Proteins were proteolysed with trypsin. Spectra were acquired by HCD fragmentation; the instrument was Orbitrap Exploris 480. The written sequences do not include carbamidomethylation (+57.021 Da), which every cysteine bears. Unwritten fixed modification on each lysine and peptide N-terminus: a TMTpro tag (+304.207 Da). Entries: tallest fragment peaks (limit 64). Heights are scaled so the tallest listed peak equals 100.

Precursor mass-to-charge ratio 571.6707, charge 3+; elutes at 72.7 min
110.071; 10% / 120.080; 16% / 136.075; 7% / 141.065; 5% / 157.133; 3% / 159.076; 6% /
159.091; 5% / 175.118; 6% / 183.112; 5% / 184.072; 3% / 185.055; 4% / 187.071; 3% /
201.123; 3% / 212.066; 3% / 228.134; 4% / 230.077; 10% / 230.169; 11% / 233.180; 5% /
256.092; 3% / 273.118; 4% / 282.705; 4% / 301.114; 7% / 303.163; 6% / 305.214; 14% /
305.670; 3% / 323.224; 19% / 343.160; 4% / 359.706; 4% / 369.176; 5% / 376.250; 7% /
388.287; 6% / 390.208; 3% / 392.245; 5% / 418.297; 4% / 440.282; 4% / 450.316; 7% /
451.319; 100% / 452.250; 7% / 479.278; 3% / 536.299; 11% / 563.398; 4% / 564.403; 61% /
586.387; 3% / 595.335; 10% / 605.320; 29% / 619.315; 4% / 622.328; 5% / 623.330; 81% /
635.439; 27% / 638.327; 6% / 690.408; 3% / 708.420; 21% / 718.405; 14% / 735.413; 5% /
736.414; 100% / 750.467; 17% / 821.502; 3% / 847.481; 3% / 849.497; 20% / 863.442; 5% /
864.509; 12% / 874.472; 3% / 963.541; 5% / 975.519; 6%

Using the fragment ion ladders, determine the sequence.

For precursor m/z 571.6707 and charge 3+: neutral mass 1711.990 Da.

y series (read from the C-terminus; start 19.018, water plus a proton):
y1 451.319: +432.301 = K(+304.21)
y2 564.403: +113.084 = L/I
y3 635.439: +71.036 = A
y4 750.467: +115.028 = a mass that would fit D
y5 864.509: +114.042 = N
What remains between the final y ion and the whole peptide (MH+)? 848.49 = a gap, not read here

Reading from the N-terminal end, the b series starts at a proton (1.007):
b1 392.245: +391.238 = S with the terminal +304.21
b2 479.278: +87.033 = S
b3 536.299: +57.021 = G
b4 623.330: +87.031 = S
b5 736.414: +113.084 = L/I
b6 849.497: +113.083 = L/I
b7 963.541: +114.044 = N

From these steps alone: SSGSLLN(115.028 Da)ALK. L = Leu or Ile.

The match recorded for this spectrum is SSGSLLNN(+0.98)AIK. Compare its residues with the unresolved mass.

115.028: N(+0.98), 115.027 by calculation
The whole peptide comes to 1711.997 Da, against 1711.990 measured.

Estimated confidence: 0.99
Peak labels: 159.076 internal-N(+0.98)A-CO, 183.112 internal-SL-H2O, 187.071 internal-N(+0.98)A, 201.123 internal-SL, 228.134 internal-LN, 230.077 internal-NN(+0.98), 282.705 y2^2+, 301.114 internal-NN(+0.98)A, 305.214 whole tag, 343.160 internal-LNN(+0.98), 392.245 b1, 451.319 y1, 479.278 b2, 536.299 b3, 564.403 y2, 595.335 a4, 605.320 b4-H2O, 623.330 b4, 635.439 y3, 708.420 a5, 718.405 b5-H2O, 736.414 b5, 750.467 y4, 821.502 a6, 847.481 y5-NH3, 849.497 b6, 864.509 y5, 963.541 b7